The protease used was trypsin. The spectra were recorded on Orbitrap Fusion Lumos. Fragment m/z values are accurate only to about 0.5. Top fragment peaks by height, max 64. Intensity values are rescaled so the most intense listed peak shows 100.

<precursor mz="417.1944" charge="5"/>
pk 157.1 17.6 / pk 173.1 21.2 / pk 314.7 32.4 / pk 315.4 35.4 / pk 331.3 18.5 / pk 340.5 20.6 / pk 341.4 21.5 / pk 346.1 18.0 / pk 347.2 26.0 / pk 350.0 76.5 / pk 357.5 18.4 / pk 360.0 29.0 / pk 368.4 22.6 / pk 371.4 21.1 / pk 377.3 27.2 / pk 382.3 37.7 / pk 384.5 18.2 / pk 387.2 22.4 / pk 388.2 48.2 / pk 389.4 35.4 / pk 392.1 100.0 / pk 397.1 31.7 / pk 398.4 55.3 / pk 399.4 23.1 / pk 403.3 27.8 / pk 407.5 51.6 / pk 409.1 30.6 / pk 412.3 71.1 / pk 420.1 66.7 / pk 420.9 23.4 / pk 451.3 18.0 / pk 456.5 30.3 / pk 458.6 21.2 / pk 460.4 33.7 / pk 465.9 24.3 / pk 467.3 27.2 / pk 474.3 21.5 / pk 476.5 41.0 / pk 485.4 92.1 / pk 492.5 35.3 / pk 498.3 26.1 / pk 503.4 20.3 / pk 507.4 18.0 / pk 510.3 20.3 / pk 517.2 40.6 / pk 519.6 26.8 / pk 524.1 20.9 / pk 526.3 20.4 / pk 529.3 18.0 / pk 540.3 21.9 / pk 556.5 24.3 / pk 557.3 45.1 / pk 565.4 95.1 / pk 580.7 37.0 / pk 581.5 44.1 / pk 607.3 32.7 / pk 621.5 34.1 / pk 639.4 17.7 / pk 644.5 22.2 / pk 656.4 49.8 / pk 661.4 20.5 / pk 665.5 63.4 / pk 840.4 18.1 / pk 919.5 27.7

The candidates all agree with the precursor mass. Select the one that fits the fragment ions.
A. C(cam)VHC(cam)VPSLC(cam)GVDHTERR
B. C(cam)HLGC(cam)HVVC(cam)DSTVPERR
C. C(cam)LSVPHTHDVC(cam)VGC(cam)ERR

The peptide is C(cam)VHC(cam)VPSLC(cam)GVDHTERR (A).

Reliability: very high, 99%
Matched peaks:
  331.3 y2
  350.0 y5(2+)
  377.3 b6(2+) or y9(3+)
  407.5 y6(2+)
  460.4 y3
  476.5 y12(3+) or y8-H2O(2+)
  485.4 y8(2+)
  529.3 a4
  557.3 b4 or b9(2+)
  565.4 y9(2+)
  656.4 b5
  665.5 y11(2+)
  840.4 b7